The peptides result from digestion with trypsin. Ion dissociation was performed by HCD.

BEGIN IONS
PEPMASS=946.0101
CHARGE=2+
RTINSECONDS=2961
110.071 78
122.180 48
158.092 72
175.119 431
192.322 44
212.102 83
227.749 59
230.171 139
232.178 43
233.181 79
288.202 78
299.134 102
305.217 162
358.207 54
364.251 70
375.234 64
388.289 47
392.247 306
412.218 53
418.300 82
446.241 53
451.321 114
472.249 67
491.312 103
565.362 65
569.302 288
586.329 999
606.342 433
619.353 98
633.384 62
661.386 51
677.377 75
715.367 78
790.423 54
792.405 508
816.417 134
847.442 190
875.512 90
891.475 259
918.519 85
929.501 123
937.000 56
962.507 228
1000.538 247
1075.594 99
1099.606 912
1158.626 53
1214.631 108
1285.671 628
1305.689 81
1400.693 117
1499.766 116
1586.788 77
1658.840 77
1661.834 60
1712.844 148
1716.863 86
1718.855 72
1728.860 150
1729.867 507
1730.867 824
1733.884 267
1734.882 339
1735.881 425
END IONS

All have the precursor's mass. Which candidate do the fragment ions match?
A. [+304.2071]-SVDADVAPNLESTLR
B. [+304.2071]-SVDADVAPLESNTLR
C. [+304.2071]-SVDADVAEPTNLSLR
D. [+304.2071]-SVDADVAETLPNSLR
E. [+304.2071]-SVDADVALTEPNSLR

Answer: E, [+304.2071]-SVDADVALTEPNSLR.

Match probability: 99%
Identified fragments:
- 158.092: y1-NH3
- 175.119: y1
- 212.102: PN internal
- 288.202: y2
- 299.134: PNS internal
- 358.207: y3-NH3
- 364.251: a1
- 375.234: y3
- 392.247: b1
- 412.218: PNSL internal
- 472.249: y4-NH3
- 491.312: b2
- 569.302: y5-NH3
- 586.329: y5
- 606.342: b3
- 677.377: b4
- 715.367: y6
- 792.405: b5
- 816.417: y7
- 891.475: b6
- 929.501: y8
- 937.000: p-H2O^2+
- 962.507: b7
- 1000.538: y9
- 1075.594: b8
- 1099.606: y10
- 1158.626: b9-H2O
- 1214.631: y11
- 1285.671: y12
- 1305.689: b10
- 1400.693: y13
- 1499.766: y14
- 1586.788: b13-NH3